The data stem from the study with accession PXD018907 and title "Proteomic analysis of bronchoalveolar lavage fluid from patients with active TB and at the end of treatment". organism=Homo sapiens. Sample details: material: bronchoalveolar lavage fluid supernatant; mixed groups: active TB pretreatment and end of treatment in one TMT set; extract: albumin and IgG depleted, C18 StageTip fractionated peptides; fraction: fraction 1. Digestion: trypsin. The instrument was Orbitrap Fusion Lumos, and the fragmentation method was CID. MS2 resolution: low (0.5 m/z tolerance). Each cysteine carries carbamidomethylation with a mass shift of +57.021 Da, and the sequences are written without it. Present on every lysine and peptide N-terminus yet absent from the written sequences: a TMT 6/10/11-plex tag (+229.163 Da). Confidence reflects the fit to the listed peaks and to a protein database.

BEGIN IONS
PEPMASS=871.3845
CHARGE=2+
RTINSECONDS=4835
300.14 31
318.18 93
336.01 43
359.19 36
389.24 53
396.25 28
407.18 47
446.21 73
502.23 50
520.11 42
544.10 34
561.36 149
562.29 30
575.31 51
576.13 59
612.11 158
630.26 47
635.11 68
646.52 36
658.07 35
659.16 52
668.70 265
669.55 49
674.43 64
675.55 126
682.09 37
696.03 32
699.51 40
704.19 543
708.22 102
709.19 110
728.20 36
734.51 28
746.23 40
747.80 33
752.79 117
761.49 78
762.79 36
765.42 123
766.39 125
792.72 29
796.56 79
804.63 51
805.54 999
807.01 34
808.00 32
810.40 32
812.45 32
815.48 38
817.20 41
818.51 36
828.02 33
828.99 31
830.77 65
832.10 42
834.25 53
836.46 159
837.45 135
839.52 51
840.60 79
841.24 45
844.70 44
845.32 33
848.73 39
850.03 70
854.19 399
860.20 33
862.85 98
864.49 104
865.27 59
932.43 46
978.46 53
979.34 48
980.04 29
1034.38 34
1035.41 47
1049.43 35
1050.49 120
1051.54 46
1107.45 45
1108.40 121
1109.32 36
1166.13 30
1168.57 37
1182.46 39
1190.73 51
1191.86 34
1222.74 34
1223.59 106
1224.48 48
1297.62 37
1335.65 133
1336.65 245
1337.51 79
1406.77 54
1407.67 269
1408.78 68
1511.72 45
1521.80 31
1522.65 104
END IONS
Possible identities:
* SEDFGVNEDLADSD: near certain, 99%
Modifications: only the fixed ones; Formula: C69[13C]4H109N16[15N]O32; Calculated monoisotopic mass: 1740.7529 Da; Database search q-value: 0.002; Taxon: Homo sapiens; Observed mass: 1740.754 Da
Peak annotations: 318.18: y3-H2O; 389.24: y4-H2O; 407.18: y4; 446.21: b2; 502.23: y5-H2O; 561.36: b3; 562.29: b3 iso1; 708.22: b4; 765.42: b5; 836.46: a6; 864.49: b6; 978.46: b7; 1034.38: y10; 1335.65: b10; 1406.77: b11; 1407.67: y13-H2O; 1408.78: y13-H2O iso1; 1521.80: b12